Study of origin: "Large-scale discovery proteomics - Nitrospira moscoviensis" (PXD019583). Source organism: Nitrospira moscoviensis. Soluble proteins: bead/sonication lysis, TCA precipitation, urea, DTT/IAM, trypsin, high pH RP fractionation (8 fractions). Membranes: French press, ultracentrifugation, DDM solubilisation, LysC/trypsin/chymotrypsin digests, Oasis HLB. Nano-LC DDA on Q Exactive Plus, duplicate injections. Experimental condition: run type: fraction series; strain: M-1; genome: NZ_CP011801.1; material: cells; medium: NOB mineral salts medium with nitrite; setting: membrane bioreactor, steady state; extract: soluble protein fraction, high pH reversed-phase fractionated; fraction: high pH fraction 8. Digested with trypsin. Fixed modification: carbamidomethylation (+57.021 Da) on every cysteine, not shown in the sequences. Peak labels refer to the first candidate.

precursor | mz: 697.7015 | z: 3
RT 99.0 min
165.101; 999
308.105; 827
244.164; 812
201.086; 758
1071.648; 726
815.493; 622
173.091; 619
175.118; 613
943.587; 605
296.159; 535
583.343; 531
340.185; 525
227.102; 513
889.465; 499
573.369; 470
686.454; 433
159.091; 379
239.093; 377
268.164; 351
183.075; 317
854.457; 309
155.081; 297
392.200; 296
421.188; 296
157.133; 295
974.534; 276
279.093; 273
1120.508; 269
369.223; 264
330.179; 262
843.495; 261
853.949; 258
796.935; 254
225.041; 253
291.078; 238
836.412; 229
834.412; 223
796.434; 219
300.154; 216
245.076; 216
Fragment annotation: a2 (173.091), y1 (175.118), b2-H2O (183.075), b2 (201.086), b3-H2O (296.159), IAD internal (300.154), y5 (573.369), y6 (686.454), y13(2+) (796.434), y13(2+) M+1 (796.935), y7 (815.493), y14(2+) (853.949), y14(2+) M+1 (854.457), y15(2+) (889.465), y8 (943.587), y9 (1071.648)
Peptide matches: {"EAIADYDEIQKEITLALR": 0.99}
Mods: none; Intensity explained: 45%; Bonds covered: 10 of 17; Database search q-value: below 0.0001
Further peaks fit a co-eluting peptide: FCLMFLPEIPK (2+), giving y2 (244.164), b2 (308.105), b3 (421.188), y5 (583.343), y7 (843.495), y8 (974.534)